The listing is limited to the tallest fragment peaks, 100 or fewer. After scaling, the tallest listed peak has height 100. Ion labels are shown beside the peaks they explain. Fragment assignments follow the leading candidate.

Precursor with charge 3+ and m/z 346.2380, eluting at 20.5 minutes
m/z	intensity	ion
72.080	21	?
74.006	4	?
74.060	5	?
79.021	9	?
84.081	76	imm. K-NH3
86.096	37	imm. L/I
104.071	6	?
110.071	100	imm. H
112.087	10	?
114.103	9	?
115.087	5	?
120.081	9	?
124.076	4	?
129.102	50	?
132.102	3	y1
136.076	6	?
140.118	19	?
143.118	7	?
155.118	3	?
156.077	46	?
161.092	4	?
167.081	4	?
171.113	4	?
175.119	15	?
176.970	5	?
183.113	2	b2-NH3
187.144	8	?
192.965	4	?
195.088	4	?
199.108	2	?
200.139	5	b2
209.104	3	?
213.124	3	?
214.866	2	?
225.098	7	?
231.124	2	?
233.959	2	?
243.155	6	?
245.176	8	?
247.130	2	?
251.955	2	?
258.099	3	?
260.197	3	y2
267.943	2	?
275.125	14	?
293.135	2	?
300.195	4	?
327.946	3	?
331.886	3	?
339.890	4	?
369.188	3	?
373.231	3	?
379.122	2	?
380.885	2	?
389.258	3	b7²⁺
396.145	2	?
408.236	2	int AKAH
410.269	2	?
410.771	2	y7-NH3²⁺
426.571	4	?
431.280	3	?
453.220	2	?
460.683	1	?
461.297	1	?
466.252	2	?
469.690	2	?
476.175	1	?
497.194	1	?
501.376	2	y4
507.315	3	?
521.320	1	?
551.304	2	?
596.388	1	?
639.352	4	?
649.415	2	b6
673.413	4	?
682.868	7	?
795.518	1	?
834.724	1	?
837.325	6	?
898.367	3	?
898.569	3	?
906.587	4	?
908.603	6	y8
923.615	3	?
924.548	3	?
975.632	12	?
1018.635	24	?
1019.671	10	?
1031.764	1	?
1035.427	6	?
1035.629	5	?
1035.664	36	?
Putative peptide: KAKAHIKKL
P(correct): 99%
Formula: C48H89N15O10; Precursor mass error: +0.5 ppm; Matched intensity: 32%; Bond coverage: 6 of 8; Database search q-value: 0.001; Species: Homo sapiens; Order taken from the database: K3-H5

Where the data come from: Species listed for the study: Homo sapiens and Human immunodeficiency virus 1. Conditions of this sample: strain: CD4.221-C*12:02; material: B lymphoblastoid cells; treatment: HIV-1 NL4-3 PolV472A infection; genotype: virus Pol V472A mutant; time: 3 days post infection; extract: HLA class I peptides (W6/32 immunoprecipitation); fraction: even fraction pool. Data were acquired on peptides that had not been treated with a protease. Analysis was carried out on Q Exactive HF.